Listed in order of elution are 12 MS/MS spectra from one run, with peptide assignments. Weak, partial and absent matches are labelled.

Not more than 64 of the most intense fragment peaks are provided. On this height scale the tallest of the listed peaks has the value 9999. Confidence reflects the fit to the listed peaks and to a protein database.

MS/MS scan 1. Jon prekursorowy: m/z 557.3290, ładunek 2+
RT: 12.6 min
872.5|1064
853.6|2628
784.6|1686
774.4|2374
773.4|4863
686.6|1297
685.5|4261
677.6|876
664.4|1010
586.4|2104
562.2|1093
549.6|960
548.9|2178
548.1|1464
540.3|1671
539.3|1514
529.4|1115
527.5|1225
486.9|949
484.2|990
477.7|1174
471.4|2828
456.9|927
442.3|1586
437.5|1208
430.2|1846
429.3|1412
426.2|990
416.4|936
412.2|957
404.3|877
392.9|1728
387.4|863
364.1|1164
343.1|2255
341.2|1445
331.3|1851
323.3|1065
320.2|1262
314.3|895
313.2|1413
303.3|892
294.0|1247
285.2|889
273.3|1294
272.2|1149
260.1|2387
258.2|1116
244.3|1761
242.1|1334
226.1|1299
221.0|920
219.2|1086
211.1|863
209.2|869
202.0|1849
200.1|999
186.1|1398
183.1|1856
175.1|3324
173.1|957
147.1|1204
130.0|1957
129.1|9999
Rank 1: KIVVHYAQR
Estimated probability: 40%
Precursor neutral mass: 1112.643 Da
Annotation:
y1	175.1
b2	242.1
y2-H2O	285.2
y2	303.3
a3	313.2
b3-H2O	323.3
b3	341.2
y6²⁺	387.4
y6	773.4
y6 13C	774.4
y7	872.5

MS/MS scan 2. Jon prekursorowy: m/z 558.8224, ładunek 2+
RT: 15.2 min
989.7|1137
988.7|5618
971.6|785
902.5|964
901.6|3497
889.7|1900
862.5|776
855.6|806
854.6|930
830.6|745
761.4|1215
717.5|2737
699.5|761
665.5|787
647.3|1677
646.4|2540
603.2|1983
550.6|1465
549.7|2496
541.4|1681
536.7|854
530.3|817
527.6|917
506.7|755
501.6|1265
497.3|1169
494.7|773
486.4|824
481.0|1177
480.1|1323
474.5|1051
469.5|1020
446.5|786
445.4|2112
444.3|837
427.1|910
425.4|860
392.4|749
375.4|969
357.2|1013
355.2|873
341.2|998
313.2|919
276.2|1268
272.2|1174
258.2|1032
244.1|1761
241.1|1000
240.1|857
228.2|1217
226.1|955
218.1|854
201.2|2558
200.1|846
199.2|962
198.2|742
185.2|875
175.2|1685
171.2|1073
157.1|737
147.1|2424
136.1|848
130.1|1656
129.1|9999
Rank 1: KSGSNAQIIAK
Estimated probability: 98%
Error: +0.3 ppm
Backbone bonds with an ion: 5 of 10
Precursor neutral mass: 1115.630 Da
Annotation:
y1-H2O	129.1
y1	147.1
b2-H2O	198.2
b2-NH3	199.2
y2-NH3	201.2
y2	218.1
y3-H2O	313.2
y4	444.3
y10²⁺	494.7
y9	901.6
y9 13C	902.5
y10-NH3	971.6
y10	988.7
y10 13C	989.7

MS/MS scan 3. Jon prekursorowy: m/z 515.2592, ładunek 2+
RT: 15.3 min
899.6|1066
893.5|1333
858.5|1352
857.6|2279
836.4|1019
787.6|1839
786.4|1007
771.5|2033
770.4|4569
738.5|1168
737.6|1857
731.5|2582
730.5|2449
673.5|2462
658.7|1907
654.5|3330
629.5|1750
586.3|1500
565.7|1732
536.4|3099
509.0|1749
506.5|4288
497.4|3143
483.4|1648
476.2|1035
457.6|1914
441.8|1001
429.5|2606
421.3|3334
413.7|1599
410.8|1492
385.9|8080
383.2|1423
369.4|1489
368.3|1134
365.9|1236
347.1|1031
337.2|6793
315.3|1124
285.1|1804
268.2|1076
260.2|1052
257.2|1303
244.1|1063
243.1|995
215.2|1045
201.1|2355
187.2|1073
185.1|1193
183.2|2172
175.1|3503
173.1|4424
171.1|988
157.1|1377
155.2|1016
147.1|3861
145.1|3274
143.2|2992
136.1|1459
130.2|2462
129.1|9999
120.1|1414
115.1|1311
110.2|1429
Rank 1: TASPHDFVR
Estimated probability: 95%
Error: -0.1 ppm
Backbone bonds with an ion: 6 of 8
Precursor neutral mass: 1028.504 Da
Annotation:
Imm-H	110.2
Imm-F	120.1
a2	145.1
b2-H2O	155.2
b2	173.1
y1	175.1
y2-NH3	257.2
b3	260.2
y5²⁺	337.2
y6²⁺	385.9
y3	421.3
y7²⁺	429.5
precursor-H2O²⁺	506.5
y4	536.4
y5	673.5
y6	770.4
y6 13C	771.5
y7	857.6
y7 13C	858.5

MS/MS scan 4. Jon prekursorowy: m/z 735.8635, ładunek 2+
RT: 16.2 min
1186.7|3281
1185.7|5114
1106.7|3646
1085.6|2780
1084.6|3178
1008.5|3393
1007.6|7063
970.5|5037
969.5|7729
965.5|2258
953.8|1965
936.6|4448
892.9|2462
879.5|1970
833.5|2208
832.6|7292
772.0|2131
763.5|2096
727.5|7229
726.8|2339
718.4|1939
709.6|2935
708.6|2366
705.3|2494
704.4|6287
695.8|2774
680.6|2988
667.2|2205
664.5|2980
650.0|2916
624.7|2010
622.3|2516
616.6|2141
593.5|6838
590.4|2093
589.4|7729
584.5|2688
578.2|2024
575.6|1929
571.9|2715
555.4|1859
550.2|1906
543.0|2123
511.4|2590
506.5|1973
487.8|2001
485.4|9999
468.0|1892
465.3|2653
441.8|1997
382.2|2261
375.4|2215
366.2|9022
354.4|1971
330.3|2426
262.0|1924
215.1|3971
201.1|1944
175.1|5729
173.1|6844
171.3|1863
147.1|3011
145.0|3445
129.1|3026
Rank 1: no reliable match
Precursor neutral mass: 1469.712 Da

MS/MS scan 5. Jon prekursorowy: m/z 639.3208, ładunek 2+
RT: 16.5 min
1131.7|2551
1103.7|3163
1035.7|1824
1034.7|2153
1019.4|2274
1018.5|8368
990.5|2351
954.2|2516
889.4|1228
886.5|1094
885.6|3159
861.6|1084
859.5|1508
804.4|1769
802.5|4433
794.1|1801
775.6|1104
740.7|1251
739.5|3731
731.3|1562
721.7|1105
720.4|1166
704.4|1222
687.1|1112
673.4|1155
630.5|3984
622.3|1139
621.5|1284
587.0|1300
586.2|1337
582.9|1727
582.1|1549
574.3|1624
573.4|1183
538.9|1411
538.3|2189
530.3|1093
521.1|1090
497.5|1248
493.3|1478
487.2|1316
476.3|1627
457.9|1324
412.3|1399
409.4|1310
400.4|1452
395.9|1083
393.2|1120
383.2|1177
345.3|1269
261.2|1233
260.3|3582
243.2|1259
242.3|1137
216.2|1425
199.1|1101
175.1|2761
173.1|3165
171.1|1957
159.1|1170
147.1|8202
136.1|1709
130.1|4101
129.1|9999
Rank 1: SDQSRLDSELK
Estimated probability: 95%
Error: +0.9 ppm
Backbone bonds with an ion: 5 of 10
Precursor neutral mass: 1276.627 Da
Annotation:
y1-H2O	129.1
y1	147.1
a2	175.1
y2-H2O	242.3
y2-NH3	243.2
y2	260.3
y4	476.3
b5	574.3
precursor-H2O²⁺	630.5
y6	704.4
b7	802.5
b8	889.4
a9	990.5
b9	1018.5
b9 13C	1019.4
b10	1131.7

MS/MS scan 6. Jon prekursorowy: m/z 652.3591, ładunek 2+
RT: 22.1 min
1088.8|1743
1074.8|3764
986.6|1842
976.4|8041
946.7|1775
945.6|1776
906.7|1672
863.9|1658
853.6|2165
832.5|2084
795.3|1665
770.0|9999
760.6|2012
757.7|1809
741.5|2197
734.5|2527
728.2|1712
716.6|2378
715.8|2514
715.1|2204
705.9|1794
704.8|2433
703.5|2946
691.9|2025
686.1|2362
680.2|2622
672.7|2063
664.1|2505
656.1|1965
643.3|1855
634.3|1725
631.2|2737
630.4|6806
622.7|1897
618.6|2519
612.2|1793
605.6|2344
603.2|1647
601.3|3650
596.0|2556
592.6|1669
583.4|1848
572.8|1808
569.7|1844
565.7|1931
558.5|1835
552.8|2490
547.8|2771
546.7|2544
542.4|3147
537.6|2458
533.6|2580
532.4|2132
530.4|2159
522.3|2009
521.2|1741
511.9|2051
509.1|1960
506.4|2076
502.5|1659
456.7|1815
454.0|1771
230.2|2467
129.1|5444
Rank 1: TKELELSDIQK
Estimated probability: 90%
Error: +0.4 ppm
Backbone bonds with an ion: 4 of 10
Precursor neutral mass: 1302.704 Da
Annotation:
y1-H2O	129.1
b2	230.2
b5-H2O	583.4
b5	601.3
precursor-H2O²⁺	643.3
y6	703.5
y7	832.5
y8	945.6
y9	1074.8

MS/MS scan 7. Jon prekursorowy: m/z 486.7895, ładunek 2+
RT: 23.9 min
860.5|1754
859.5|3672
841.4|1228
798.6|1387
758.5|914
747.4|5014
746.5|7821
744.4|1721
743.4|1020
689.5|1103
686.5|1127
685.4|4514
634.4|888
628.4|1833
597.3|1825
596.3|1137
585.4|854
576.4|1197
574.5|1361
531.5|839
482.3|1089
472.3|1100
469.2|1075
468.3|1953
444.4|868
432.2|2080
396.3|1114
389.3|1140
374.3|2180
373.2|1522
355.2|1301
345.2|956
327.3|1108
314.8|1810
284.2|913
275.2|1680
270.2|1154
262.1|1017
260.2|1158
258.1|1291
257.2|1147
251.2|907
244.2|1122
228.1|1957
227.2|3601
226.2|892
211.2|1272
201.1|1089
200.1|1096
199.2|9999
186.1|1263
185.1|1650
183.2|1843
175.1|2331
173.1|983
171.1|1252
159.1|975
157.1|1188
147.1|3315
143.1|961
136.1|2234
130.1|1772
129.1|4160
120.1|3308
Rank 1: ILGDSIVQK
Estimated probability: 99%
Error: -0.7 ppm
Backbone bonds with an ion: 8 of 8
Precursor neutral mass: 971.564 Da
Annotation:
y1-H2O	129.1
y1	147.1
a2	199.2
b2	227.2
y4²⁺	244.2
y2-H2O	257.2
y2-NH3	258.1
y2	275.2
b3	284.2
y3	374.3
b5-H2O	468.3
y5	574.5
y6	689.5
y7	746.5
y8	859.5
y8 13C	860.5

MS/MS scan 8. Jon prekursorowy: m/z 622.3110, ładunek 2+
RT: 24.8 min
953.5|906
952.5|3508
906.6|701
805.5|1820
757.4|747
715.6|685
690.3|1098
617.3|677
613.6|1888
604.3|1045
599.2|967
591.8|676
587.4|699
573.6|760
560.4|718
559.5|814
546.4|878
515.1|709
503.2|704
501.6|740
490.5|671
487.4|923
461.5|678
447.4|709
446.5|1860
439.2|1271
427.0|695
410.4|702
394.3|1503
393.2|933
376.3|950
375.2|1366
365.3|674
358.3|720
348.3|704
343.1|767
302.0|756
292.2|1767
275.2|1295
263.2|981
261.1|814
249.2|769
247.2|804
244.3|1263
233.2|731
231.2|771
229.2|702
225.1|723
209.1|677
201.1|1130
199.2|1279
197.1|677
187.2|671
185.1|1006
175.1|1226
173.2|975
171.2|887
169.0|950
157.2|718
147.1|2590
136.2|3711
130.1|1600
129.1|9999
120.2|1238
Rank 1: YKFDMIANNK
Estimated probability: 99%
Error: +0.6 ppm
Backbone bonds with an ion: 6 of 9
Precursor neutral mass: 1242.607 Da
Annotation:
Imm-F	120.2
y1-H2O	129.1
y1	147.1
y2	261.1
b2-NH3	275.2
b2	292.2
y3	375.2
b3	439.2
precursor-H2O²⁺	613.6
y6	690.3
y7	805.5
y8	952.5
y8 13C	953.5

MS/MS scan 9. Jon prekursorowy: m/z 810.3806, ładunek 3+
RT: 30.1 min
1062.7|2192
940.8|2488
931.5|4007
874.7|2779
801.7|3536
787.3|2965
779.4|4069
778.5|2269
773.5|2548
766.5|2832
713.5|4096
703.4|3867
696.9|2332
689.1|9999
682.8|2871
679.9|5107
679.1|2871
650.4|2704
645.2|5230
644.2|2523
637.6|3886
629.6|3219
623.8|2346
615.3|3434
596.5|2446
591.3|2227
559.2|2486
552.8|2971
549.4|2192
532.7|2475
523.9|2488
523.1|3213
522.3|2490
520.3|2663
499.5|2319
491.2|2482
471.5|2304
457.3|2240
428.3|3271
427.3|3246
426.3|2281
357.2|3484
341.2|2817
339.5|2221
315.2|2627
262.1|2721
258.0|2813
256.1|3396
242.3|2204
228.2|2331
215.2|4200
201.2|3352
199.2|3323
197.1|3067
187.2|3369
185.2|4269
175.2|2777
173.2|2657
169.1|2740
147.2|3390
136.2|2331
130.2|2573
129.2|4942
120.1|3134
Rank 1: no reliable match
Precursor neutral mass: 2428.120 Da

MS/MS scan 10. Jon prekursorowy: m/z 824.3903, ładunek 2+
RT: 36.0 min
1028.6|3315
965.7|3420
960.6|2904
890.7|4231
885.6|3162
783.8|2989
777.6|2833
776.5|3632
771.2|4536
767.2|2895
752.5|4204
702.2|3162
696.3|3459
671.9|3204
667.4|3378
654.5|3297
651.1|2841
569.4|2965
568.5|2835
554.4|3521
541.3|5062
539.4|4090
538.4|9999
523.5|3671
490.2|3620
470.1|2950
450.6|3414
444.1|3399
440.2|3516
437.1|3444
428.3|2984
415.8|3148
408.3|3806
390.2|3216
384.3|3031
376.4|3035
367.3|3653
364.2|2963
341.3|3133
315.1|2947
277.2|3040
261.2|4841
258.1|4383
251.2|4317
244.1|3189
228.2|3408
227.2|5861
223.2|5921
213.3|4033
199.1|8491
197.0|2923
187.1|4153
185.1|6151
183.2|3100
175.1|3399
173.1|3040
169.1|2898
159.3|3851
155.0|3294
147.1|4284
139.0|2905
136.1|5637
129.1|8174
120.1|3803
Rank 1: unassigned
Precursor neutral mass: 1646.766 Da

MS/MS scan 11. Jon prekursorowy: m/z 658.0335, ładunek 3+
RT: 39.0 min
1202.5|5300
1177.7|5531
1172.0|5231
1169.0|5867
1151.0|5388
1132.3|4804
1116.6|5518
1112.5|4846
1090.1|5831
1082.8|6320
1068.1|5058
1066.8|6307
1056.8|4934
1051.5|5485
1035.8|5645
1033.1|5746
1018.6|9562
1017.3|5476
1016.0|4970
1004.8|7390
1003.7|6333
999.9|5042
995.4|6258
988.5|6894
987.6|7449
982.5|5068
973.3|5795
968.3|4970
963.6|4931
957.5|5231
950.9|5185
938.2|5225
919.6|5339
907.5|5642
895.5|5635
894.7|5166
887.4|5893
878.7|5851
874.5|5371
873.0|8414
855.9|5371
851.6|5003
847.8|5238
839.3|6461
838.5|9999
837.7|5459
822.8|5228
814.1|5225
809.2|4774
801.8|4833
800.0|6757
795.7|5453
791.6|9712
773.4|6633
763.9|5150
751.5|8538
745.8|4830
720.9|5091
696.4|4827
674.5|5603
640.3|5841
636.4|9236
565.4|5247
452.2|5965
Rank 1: IKQINLPVEVSDAIYNR
Estimated probability: 99%
Error: -0.1 ppm
Backbone bonds with an ion: 5 of 16
Precursor neutral mass: 1971.079 Da
Annotation:
y3	452.2
y4	565.4
y5	636.4
y6	751.5
y7	838.5
y7 13C	839.3

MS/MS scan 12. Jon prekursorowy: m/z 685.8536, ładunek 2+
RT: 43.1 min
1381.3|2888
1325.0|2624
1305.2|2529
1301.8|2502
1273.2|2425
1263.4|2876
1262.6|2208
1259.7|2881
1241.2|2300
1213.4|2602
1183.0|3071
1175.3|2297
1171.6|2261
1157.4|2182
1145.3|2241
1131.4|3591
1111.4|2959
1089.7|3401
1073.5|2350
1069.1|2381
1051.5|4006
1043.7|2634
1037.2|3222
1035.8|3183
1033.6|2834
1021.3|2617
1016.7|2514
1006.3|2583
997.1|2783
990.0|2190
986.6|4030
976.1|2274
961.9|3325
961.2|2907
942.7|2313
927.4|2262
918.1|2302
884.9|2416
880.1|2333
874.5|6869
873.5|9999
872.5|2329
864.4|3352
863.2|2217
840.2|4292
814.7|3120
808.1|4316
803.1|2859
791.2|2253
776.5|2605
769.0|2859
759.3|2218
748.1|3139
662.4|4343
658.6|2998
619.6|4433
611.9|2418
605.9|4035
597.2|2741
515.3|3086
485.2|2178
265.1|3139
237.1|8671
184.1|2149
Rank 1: unknown
Precursor neutral mass: 1369.693 Da

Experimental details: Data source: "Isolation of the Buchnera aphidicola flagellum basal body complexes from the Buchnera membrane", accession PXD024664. Derived from Buchnera aphidicola str. APS (Acyrthosiphon pisum). Buchnera cells isolated from pea aphids, lysed (lysozyme, EDTA, Triton, DNase), pH 10, 5000g spins, 30,000g pellet in TET buffer; SDS-PAGE bands excised; C18 nanoLC-MS/MS on Orbitrap Fusion, HCD; SEQUEST/Proteome Discoverer. Sample conditions: strain: APS (symbiont of Acyrthosiphon pisum); material: Buchnera cells isolated from pea aphids; host: Acyrthosiphon pisum line LSR1, 4th instar. The enzyme used for digestion was trypsin. The instrument in this experiment was Orbitrap Fusion. Low-resolution MS/MS; allow 0.5 m/z on fragment masses.